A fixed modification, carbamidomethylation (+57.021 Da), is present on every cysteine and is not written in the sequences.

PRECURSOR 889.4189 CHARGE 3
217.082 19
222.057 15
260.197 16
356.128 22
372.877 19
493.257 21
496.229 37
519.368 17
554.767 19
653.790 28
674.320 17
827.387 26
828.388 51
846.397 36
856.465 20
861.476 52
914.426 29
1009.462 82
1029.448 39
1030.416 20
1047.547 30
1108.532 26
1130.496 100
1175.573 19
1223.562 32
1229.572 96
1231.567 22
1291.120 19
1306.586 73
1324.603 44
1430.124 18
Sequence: RLDSSDATYVDTIVTDSGNYGSTTK
Posterior probability: 0.99
Other candidates: none
PTMs: none | Elemental formula: C111H176N30O46 | Calculated monoisotopic mass: 2665.2355 Da | Share of listed intensity explained: 73% | Organism: Ramazzottius varieornatus | Neutral mass: 2665.235 Da | Residues whose order the peaks leave open: R1-D6, A7-T8, G18-Y20, G21-K25
Assigned peaks: {"217.082": "internal-DT", "493.257": "y5", "496.229": "b9-H2O++", "554.767": "b10++", "653.790": "b12-H2O++", "674.320": "b6", "827.387": "y8", "828.388": "b8-H2O", "846.397": "b8", "914.426": "y9", "1009.462": "b9", "1029.448": "y10", "1108.532": "b10", "1130.496": "y11", "1223.562": "b11", "1229.572": "y12", "1306.586": "b12-H2O", "1324.603": "b12"}

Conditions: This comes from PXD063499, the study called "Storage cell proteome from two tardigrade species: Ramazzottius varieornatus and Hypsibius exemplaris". Species listed for the study: Ramazzottius varieornatus and Hypsibius exemplaris. Conditions of this sample: material: storage cells; treatment: starved 48 h. Digestion enzyme: trypsin. MS/MS on Orbitrap Exploris 480, fragmentation by HCD.